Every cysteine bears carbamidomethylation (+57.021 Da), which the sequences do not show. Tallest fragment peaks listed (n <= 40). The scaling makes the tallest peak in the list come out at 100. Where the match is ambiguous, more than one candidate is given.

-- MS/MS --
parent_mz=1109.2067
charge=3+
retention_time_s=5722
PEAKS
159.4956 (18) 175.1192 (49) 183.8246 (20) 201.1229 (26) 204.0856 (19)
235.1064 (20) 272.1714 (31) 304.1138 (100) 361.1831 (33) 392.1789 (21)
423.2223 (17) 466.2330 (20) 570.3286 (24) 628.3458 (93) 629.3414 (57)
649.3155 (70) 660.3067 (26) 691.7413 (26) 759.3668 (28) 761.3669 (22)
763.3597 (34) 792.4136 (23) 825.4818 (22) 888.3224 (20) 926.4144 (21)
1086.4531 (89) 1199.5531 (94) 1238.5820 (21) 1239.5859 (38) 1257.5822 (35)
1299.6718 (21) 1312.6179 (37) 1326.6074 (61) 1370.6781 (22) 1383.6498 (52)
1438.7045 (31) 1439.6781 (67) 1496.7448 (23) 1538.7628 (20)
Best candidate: IRVDVLENQTMDTANELAILCYNPEFEK
Match confidence: fairly high
Also possible: none found
Mods: only the fixed ones | Molecular formula: C144H229N37O49S2 | Theoretical neutral mass: 3324.6006 Da | Error: -0.7 ppm | Explained intensity: 33% | Bonds covered: 11 of 27 | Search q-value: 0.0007 | Observed mass: 3324.598 Da | Stretches of unproven order: I1-E7, N8-M11, D12-E16, P24-E25, F26-K28
Annotation:
1199.5531  y9
1086.4531  y8
649.3155  y5
1383.6498  y11
1312.6179  y10
763.3597  y6
1496.7448  y12
825.4818  b7
1299.6718  b11
926.4144  y7
423.2223  y3

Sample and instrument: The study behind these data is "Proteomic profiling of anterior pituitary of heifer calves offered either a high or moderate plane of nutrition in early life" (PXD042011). The origin of the sample is Bos taurus. Conditions of this sample: material: anterior pituitary; time: 21 weeks of age. Protein cleavage by trypsin. The measurements used Q Exactive HF as the mass spectrometer and HCD for fragmentation.